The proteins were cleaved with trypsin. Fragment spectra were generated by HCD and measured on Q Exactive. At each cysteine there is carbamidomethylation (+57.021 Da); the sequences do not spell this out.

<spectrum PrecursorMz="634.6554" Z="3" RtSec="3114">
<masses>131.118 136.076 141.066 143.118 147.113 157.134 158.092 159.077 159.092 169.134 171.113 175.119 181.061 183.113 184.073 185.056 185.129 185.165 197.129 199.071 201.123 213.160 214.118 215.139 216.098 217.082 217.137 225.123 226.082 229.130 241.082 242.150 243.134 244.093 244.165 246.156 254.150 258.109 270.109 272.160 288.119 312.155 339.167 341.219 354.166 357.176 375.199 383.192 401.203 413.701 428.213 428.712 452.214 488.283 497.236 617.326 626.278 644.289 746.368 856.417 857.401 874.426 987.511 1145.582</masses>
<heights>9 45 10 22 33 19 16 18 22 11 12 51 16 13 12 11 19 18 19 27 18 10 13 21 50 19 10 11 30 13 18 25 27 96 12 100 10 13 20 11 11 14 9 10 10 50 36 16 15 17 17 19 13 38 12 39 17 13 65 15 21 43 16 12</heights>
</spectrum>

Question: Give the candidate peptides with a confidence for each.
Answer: NEIASEISALQEQ[Deamidated]LEAR (very high, 99%)

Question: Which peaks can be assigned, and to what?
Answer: 141.07 -> AS-H2O internal, 157.13 -> IA-CO internal, 158.09 -> y1-NH3, 159.08 -> AS internal, 175.12 -> y1, 183.11 -> IS-H2O internal, 185.13 -> IA internal, 199.07 -> SE-H2O internal, 201.12 -> IS internal, 215.14 -> EI-CO internal, 216.10 -> a2, 217.08 -> SE internal, 225.12 -> EI-H2O internal, 226.08 -> b2-H2O, 229.13 -> y2-NH3, 242.15 -> LQ internal, 243.13 -> EI internal, 244.09 -> b2, 246.16 -> y2, 254.15 -> IAS-H2O internal, 258.11 -> QE internal, 270.11 -> ASE-H2O internal, 272.16 -> IAS internal, 288.12 -> ASE internal, 339.17 -> b3-H2O, 357.18 -> b3, 375.20 -> y3, 401.20 -> EIAS internal, 428.21 -> b4, 428.71 -> y7-H2O^2, 488.28 -> y4, 497.24 -> b5-H2O, 617.33 -> y5, 626.28 -> b6-H2O, 644.29 -> b6, 746.37 -> y6, 856.42 -> y7-H2O, 857.40 -> y7-NH3, 874.43 -> y7, 987.51 -> y8, 1145.58 -> y10

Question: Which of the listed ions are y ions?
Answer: y1, y2, y3, y4, y5, y6, y7, y8 and y10.